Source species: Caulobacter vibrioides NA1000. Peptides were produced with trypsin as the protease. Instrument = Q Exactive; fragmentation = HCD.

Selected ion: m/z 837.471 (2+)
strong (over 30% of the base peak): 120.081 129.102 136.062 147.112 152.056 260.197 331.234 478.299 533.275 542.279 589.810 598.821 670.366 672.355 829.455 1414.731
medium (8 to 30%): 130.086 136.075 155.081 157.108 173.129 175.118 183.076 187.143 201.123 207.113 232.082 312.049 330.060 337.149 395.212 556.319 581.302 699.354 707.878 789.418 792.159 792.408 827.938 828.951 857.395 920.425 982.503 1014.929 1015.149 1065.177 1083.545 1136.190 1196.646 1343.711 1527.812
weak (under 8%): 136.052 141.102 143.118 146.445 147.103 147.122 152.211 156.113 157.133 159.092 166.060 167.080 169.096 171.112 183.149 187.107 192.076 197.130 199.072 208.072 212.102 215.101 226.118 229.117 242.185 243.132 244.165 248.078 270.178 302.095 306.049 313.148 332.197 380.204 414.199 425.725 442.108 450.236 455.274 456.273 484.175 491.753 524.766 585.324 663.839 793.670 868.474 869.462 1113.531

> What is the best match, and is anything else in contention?
RQAVTNPTNTLFAIK
Match probability: 99%

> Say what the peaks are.
147.11	y1 +K
260.20	y2 +I
331.23	y3 +A
478.30	y4 +F
455.27	b4
556.32	b5 +T
670.37	b6 +N
868.47	b8 +PT
982.50	b9 +N
491.75	b9^2+
1083.55	b10 +T
542.28	b10^2+
1196.65	b11 +L
598.82	b11^2+
1343.71	b12 +F
672.36	b12^2+
1414.73	b13 +A
707.88	b13^2+
1527.81	b14 +I
129.10	y1-18
130.09	y1-17
242.19	y2-18
425.73	b8-18^2+
533.28	b10-18^2+
589.81	b11-18^2+
663.84	b12-17^2+
699.35	b13-17^2+
828.95	precursor-17^2+
143.12	internal-AV-28
171.11	internal-AV
173.13	internal-VT-28
201.12	internal-VT
212.10	internal-NP
313.15	internal-TNP
332.20	internal-LFA
414.20	internal-TNPT
120.08	imm. F
829.46	precursor-17^2+ isotope

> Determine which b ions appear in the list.
b4, b5, b6, b8, b9, b10, b11, b12, b13 and b14.

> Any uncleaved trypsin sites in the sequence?
Uncut after R1; total 1.